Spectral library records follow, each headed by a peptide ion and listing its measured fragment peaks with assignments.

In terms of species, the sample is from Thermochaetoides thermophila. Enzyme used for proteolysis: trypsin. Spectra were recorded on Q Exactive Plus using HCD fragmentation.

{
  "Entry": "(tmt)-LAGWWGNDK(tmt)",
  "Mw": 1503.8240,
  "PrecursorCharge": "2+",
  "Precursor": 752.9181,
  "m_z": [120.080,150.079,159.091,173.149,173.469,175.119,175.156,186.153,188.159,229.166,230.170,248.180,315.258,330.270,343.253,375.271,376.275,386.295,414.290,471.312,488.334,491.301,588.318,605.345,613.397,629.396,657.391,661.358,662.366,670.424,691.321,730.414,731.434,743.913,744.411,815.476,831.415,843.471,847.445,848.446,876.492,900.491,963.425,986.546,1005.452,1008.466,1014.536,1034.525,1051.601,1091.546,1129.561,1146.576,1147.572,1162.583,1275.667,1329.688,1330.681,1331.683,1332.692,1346.704,1347.704,1348.706,1349.712,1350.713],
  "abundance": [33,20,61,73,80,20,34,39,37,47,999,72,308,30,530,35,820,71,367,352,27,130,22,115,25,336,426,28,515,21,27,24,28,110,208,107,23,206,21,524,27,76,44,21,20,29,72,153,21,354,367,25,135,428,145,33,47,59,82,92,397,406,506,623],
  "label": ["","","Imm-W","","","","","","","","whole tag","","a1","","b1","","y1","a2","b2","b3","","y2","y3-NH3","y3","","a4","b4","","y4","","","","","parent-H2O^2","parent-NH3^2","a5","y5-NH3","b5","","y5","","b6","","a7","","","b7","y6","","y7","b8","","","y8","","","","","","","","","",""]
}
Estimated probability: 0.99

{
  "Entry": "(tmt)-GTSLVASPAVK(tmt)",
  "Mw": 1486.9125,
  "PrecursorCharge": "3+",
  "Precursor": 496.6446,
  "m_z": [110.071,120.081,141.102,143.118,157.097,169.097,177.102,185.092,230.170,231.149,248.180,256.129,258.108,259.092,276.170,304.165,322.220,330.270,344.215,376.275,431.928,433.207,444.208,464.951,475.271,475.343,482.255,489.359,492.630,494.315,498.632,504.333,514.354,542.350,546.380,560.358,560.397,570.344,575.847,588.355,633.392,639.876,643.434,647.389,659.430,666.393,666.894,667.396,667.896,671.429,682.926,687.423,689.438,696.923,707.420,708.422,730.465,747.447,758.460,788.508,801.504,817.497,827.482,845.492],
  "abundance": [68,55,139,64,46,170,411,58,428,64,76,44,63,52,446,70,278,44,62,739,108,48,51,83,216,561,47,155,55,109,71,94,46,68,503,120,176,55,68,999,126,98,662,233,75,75,105,141,142,65,116,631,620,129,47,90,140,45,334,79,64,47,91,177],
  "label": ["","","PA-CO internal","","SP-CO internal","PA internal","","SP internal","whole tag","","","ASP internal","","","","","y4^2","","","y1","","","","","b3","y2","","","","","","","","","y3","a4","","b4-H2O","","b4","","","y4","","a5","","","","","","","b5","","","","","y5","","b6","","y6","a7","b7-H2O","b7"]
}
Estimated probability: 0.99

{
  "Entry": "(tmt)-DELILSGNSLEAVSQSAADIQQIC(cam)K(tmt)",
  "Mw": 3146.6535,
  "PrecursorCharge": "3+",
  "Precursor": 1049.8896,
  "m_z": [173.462,173.471,201.123,216.098,230.170,243.133,248.180,259.103,285.118,303.129,328.124,345.140,356.156,376.275,407.249,441.209,450.763,470.271,474.238,536.305,570.807,579.812,587.322,588.265,613.849,627.351,636.353,649.389,659.298,672.412,691.873,692.365,699.405,700.406,700.875,727.385,727.886,736.393,760.421,777.448,813.490,882.513,887.496,888.480,900.524,905.506,939.538,957.544,1018.590,1071.585,1116.597,1133.615,1140.606,1158.618,1204.653,1253.692,1271.703,1275.692,1362.723,1400.742,1471.780,1490.780,1570.850,1577.811],
  "abundance": [50,99,61,131,175,73,51,65,69,65,54,74,58,339,51,53,64,74,110,939,409,644,302,74,63,172,50,529,82,52,111,146,54,960,133,57,78,105,94,524,999,82,100,145,415,687,66,172,309,273,53,436,215,381,452,79,179,271,288,307,297,60,235,170],
  "label": ["","","LS internal","SQ internal","whole tag","EL internal","","SGN internal","SQS-H2O internal","SQS internal","","SAAD internal","","y1","","","","","b2","y2","","","b3","","","","","y3","","a4","","","","b4","","","","","y4-NH3","y4","b5","b6-H2O","","y5-NH3","b6","y5","b7-H2O","b7","y6","b8","y7-NH3","y7","b9-H2O","b9","y8","b10-H2O","b10","y9","y10","b11","b12","y11","b13","y12"]
}
Estimated probability: 0.99

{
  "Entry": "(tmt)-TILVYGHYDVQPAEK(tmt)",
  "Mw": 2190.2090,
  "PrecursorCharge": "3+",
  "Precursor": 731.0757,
  "m_z": [110.071,136.075,167.092,173.149,173.470,230.170,248.180,287.191,331.217,372.280,376.275,400.275,416.155,444.301,473.176,473.327,491.302,493.305,501.323,505.317,507.302,557.385,574.834,576.355,588.834,590.371,614.407,646.347,656.454,672.404,673.408,681.884,695.882,704.392,708.929,709.457,709.721,717.404,718.430,721.935,722.437,743.449,759.910,783.458,784.441,801.467,819.518,847.472,871.508,876.539,900.538,960.554,970.577,1013.598,1015.560,1061.604,1085.603,1103.616,1178.624,1231.710,1302.751,1303.747,1305.758,1306.757],
  "abundance": [311,76,48,40,38,388,131,76,34,55,585,101,49,59,48,34,107,159,132,112,214,153,40,106,79,88,88,808,231,38,999,92,141,48,53,118,32,59,125,139,187,167,98,40,142,106,137,117,124,449,77,80,74,38,81,96,239,47,48,56,37,161,187,287],
  "label": ["Imm-H","Imm-Y","","","","whole tag","","","b1","","y1","","HYD internal","b2","GHYD internal","","","","","y2","b7^2","b3","","y3","b8^2","","","b9^2","b4","","y4","","b10^2","","","","","","","","","","b11^2","y5-H2O","y5-NH3","y5","b5","","","b6","y6","","","b7","y7","","","","y8","","","","",""]
}
Estimated probability: 0.99

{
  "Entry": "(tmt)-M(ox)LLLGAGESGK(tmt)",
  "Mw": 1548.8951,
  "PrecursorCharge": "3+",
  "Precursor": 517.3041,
  "m_z": [102.055,110.071,120.080,141.066,159.076,170.044,173.469,186.087,187.071,199.071,230.170,231.650,248.180,260.667,288.192,302.190,307.178,344.694,358.732,367.269,376.275,377.205,387.241,426.290,432.292,433.296,462.295,490.288,502.317,520.328,536.830,539.374,572.344,575.376,578.348,587.354,589.387,603.373,631.360,636.375,638.053,638.387,649.371,652.458,660.887,688.382,695.398,704.408,706.392,709.480,716.457,752.522,773.478,777.429,780.517,816.449,816.509,834.451,837.539,844.516,855.437,878.512,881.518,901.537],
  "abundance": [58,35,56,41,66,37,73,51,177,32,179,26,93,72,83,89,38,63,54,25,320,92,128,42,37,647,27,320,36,999,30,133,26,40,33,71,62,537,53,64,52,139,145,118,36,81,51,31,315,189,251,34,519,33,119,31,32,110,90,145,27,36,26,158],
  "label": ["Imm-E","","","","GE-CO internal","","","GAG internal","GE internal","","whole tag","","","y3^2","","","","y5-H2O^2","","","y1","b1","","b2-CH4SO","","y2","a2","b2","y3-H2O","y3","","b3-CH4SO","","a3","y10-H2O^2","y10^2","","b3","y4-H2O","","","","y4","b4-CH4SO","","y5-H2O","","","y5","b5-CH4SO","b4","","b5","y6","b6-CH4SO","","","y7","b7-CH4SO","b6","","","","b7"]
}
Estimated probability: 0.99

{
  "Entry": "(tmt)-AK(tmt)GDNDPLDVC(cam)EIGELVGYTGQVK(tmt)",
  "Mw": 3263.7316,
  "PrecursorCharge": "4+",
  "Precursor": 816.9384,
  "m_z": [133.043,136.075,173.462,173.472,185.164,187.071,193.096,230.169,287.134,290.080,300.155,322.140,326.169,376.274,462.253,475.343,495.278,518.282,529.794,530.294,578.821,586.373,603.401,621.364,629.660,635.362,643.396,660.423,692.374,692.875,741.911,742.410,761.471,776.921,808.424,821.925,822.425,830.513,841.443,872.948,877.940,886.445,886.946,924.533,929.490,943.487,963.551,971.998,980.552,981.554,1022.520,1027.510,1036.024,1036.520,1059.579,1080.623,1093.060,1142.597,1171.104,1171.609,1193.705,1379.773,1384.751,1483.819],
  "abundance": [50,105,45,56,26,64,24,72,36,80,84,39,33,379,47,258,70,61,33,329,35,37,101,24,28,160,26,494,93,706,66,507,379,126,38,26,277,48,96,60,31,103,999,203,33,250,53,205,25,645,63,37,43,562,161,202,143,24,38,66,26,25,44,38],
  "label": ["Imm-C(cam)","Imm-Y","","","","GE internal","","whole tag","TGQ internal","C(cam)E internal","EIG internal","GYT internal","DPL internal","y1","","y2","","","","b6^2","b7^2","y3-NH3","y3","","","b8^2","y4-NH3","y4","","b9^2","","b10^2","y5","","","","b11^2","b4","","","b12-H2O^2","","b12^2","y6","","b13^2","y7-H2O","b14^2","","y7","","b15-H2O^2","","b15^2","b6","y8","b16^2","b17^2","b18^2","b18^2 iso1","y9","y11","b9","b10"]
}
Estimated probability: 0.98